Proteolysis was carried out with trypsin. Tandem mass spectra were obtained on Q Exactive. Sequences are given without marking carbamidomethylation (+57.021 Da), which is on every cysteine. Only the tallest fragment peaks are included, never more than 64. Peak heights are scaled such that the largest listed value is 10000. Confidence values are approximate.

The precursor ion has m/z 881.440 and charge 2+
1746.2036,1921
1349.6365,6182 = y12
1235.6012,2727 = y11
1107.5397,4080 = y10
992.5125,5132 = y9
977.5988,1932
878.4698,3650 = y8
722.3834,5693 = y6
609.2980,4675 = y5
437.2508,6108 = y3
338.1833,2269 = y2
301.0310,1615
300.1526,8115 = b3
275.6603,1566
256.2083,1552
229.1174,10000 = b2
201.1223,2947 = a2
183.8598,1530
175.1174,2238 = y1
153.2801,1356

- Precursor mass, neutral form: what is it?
  1760.865 Da. Working: subtract the proton mass 1.00728 from the m/z, then multiply by 2.

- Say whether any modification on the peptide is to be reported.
  Nope.

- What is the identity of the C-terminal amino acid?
  Arginine, i.e. R.

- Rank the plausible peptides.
  VEALNQDNGVLGDVYR
How sure: 99%

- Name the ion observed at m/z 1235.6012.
  It is y11 at m/z 1235.6012: the last 11 residues (QDNGVLGDVYR), charge 1+.